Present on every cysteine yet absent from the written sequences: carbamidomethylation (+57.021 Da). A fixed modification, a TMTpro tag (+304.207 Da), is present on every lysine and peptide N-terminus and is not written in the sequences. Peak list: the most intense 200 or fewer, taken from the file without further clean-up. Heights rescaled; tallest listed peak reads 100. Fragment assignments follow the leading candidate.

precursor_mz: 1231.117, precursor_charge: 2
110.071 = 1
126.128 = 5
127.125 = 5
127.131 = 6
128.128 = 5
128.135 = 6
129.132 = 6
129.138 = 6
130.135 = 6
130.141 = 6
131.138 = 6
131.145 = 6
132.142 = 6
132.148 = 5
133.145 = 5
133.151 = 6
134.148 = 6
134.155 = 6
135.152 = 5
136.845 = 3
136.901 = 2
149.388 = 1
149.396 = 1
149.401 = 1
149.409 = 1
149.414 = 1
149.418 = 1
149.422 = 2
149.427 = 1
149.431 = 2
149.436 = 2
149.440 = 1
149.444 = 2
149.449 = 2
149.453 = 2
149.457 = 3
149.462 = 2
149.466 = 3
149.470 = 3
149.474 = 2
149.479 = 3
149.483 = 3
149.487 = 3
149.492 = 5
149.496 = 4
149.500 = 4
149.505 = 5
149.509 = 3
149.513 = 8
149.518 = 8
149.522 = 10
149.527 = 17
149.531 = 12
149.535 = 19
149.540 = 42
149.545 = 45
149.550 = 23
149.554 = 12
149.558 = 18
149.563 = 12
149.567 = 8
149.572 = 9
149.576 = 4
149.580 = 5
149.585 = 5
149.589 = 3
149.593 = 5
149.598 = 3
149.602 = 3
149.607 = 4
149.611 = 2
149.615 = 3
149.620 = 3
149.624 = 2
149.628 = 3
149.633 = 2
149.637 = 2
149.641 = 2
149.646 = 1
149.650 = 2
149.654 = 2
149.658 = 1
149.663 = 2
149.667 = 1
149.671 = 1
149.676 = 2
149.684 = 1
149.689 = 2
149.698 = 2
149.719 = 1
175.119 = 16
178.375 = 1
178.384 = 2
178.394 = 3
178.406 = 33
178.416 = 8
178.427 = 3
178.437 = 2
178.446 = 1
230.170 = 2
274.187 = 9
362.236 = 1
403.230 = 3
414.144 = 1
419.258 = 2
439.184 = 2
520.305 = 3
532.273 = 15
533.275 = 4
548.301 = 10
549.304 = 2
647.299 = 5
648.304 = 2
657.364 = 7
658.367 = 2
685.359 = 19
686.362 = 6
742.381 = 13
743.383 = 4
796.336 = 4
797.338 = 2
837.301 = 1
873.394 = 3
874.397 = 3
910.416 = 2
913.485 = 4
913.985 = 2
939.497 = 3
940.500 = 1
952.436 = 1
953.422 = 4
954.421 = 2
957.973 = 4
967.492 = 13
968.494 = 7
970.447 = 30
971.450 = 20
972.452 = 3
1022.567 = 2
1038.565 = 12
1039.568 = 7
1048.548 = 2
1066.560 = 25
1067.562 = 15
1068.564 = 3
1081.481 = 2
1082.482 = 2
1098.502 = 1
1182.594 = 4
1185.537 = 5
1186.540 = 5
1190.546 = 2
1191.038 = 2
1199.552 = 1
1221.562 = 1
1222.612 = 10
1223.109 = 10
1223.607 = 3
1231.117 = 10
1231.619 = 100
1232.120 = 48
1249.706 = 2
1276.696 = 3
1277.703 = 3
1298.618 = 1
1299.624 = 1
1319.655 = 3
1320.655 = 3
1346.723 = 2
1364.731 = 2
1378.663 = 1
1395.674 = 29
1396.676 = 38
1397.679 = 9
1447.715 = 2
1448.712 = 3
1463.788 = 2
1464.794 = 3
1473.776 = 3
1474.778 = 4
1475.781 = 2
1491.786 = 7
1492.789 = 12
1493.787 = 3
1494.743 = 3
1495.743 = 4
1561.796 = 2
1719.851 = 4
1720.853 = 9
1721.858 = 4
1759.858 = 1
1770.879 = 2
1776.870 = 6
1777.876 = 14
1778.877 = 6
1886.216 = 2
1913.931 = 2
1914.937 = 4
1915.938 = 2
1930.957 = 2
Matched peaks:
175.119	y1
403.230	y3
532.273	y4
647.299	y5
873.394	y7
970.447	y8
1098.502	y9
1185.537	y10
1298.618	y11
1395.674	y12
1494.743	y13
1719.851	y15
1776.870	y16
1913.931	y17
362.236	b1
419.258	b2
548.301	b3
685.359	b4
742.381	b5
967.492	b7
1066.560	b8
1276.696	b10
1491.786	b12
952.436	y8-H2O
953.422	y8-NH3
1081.481	y9-NH3
1759.858	y16-NH3
1048.548	b8-H2O
1473.776	b12-H2O
520.305	a3
657.364	a4
939.497	a7
1038.565	a8
1463.788	a12
1222.612	parent-NH3 2+
1231.117	parent 2+
439.184	int PPED
110.071	immonium H
126.128	reporter ion
127.125	reporter ion
127.131	reporter ion
128.128	reporter ion
128.135	reporter ion
129.132	reporter ion
129.138	reporter ion
130.135	reporter ion
130.141	reporter ion
131.138	reporter ion
131.145	reporter ion
132.142	reporter ion
132.148	reporter ion
133.145	reporter ion
133.151	reporter ion
134.148	reporter ion
134.155	reporter ion
135.152	reporter ion
533.275	y4 isotope
549.304	b3 isotope
648.304	y5 isotope
658.367	a4 isotope
686.362	b4 isotope
743.383	b5 isotope
874.397	y7 isotope
940.500	a7 isotope
954.421	y8-NH3 isotope
968.494	b7 isotope
971.450	y8 isotope
972.452	y8 2nd isotope
1039.568	a8 isotope
1067.562	b8 isotope
1068.564	b8 2nd isotope
1082.482	y9-NH3 isotope
1186.540	y10 isotope
1223.109	parent-NH3 2+ isotope
1223.607	parent-NH3 2+ 2nd isotope
1277.703	b10 isotope
1299.624	y11 isotope
1396.676	y12 isotope
1397.679	y12 2nd isotope
1464.794	a12 isotope
1474.778	b12-H2O isotope
1475.781	b12-H2O 2nd isotope
1492.789	b12 isotope
1493.787	b12 2nd isotope
1495.743	y13 isotope
1777.876	y16 isotope
1778.877	y16 2nd isotope
Leading candidate: GGEHGPQVPLSQPPEDELDR
Est. probability: 0.99
Modified residues: only the fixed ones; Molecular formula: C99[13C]7H166N28[15N]2O37; Calculated mass: 2460.2206 Da; Cleavages seen: 16 of 19; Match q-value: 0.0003; From protein: Thyroid receptor-interacting protein 6 (TRIP6, Q15654); Residues: 239-258; Residues the ladder does not order: P6-Q7, P14-E15, L18-D19

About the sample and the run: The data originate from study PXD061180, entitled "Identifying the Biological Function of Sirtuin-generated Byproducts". Source organism: Homo sapiens. Digestion enzyme: trypsin. MS/MS on Orbitrap Fusion Lumos, fragmentation by HCD.